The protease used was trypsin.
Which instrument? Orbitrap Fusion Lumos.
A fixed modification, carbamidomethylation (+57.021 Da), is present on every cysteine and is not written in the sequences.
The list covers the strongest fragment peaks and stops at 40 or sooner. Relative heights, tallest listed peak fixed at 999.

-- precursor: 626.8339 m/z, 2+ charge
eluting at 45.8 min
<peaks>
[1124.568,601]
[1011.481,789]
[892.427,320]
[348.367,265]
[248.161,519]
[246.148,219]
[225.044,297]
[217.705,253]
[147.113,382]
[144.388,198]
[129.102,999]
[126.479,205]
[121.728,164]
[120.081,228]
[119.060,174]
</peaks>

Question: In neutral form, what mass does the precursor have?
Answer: Take the m/z, subtract 1.00728, multiply what remains by 2, and you get 1251.653 Da.

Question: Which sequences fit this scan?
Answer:
1. KLEDCVFITK - near certain, 99%

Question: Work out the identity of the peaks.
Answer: 120.081 [immonium F]; 129.102 [y1-H2O]; 147.113 [y1]; 248.161 [y2]; 892.427 [b7]; 1011.481 [y8]; 1124.568 [y9]

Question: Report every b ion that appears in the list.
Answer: b7.

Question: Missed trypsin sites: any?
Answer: 1 in total, after K1.

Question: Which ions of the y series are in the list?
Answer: y1, y2, y8 and y9.